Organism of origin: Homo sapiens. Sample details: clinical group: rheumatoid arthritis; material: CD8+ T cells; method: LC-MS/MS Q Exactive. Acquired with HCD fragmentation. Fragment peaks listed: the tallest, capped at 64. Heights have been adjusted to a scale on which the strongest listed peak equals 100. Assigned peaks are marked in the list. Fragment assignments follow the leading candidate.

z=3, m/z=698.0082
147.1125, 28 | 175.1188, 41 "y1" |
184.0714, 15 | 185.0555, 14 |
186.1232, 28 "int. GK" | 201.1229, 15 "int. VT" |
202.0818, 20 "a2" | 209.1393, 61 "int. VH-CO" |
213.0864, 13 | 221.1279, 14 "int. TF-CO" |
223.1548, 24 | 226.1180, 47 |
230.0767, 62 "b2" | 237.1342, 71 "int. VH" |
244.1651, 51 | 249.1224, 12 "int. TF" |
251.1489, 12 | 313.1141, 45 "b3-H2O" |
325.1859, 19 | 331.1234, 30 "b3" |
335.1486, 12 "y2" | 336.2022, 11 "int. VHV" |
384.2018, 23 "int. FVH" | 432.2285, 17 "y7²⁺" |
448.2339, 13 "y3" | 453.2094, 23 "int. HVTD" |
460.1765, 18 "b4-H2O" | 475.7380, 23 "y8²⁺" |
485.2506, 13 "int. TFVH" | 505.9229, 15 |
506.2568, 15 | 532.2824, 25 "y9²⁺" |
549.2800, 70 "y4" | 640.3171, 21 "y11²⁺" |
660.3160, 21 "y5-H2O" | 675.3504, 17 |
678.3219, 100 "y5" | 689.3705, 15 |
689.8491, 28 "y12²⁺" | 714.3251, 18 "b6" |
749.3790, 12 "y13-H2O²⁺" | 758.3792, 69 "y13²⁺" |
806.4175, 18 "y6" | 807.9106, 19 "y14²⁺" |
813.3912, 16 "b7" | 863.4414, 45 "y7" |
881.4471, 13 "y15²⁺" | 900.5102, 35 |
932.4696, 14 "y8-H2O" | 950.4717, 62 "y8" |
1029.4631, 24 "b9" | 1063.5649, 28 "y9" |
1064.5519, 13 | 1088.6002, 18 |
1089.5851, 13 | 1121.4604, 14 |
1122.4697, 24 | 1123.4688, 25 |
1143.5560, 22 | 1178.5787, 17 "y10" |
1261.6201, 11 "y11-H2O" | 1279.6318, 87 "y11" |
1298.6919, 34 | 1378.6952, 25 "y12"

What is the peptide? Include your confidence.
NDTFVHVTDLSGKETIC[Carbamidomethyl]R
Confidence in the match: almost certain, 99%